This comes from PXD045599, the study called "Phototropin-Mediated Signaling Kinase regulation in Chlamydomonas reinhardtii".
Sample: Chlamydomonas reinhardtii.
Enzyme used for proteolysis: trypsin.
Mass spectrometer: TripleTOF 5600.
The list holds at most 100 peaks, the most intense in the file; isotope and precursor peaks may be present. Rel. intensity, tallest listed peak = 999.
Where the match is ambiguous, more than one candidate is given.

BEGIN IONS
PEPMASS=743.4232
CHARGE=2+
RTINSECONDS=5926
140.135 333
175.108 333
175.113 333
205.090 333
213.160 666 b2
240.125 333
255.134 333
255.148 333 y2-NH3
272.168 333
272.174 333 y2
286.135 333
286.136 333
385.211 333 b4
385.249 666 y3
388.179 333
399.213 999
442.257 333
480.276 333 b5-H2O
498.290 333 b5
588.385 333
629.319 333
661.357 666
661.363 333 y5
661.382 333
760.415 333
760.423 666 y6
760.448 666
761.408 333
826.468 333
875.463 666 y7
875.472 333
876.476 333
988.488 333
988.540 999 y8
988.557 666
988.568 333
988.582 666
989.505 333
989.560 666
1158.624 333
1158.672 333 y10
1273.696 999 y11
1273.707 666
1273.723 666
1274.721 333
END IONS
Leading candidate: VLDGILDVFELPR
How sure: 99%
Elemental formula: C69H112N16O20
Calculated mass: 1484.8239 Da
Error: +5.4 ppm
Share of listed intensity explained: 34%
Bonds covered: 9 of 12
Protein: DEK-C domain-containing protein (CHLRE_12g513150v5, A8JH97)
Taxon: Chlamydomonas reinhardtii
Precursor neutral mass: 1484.832 Da
Order taken from the database: V1-L2, F9-E10, P12-R13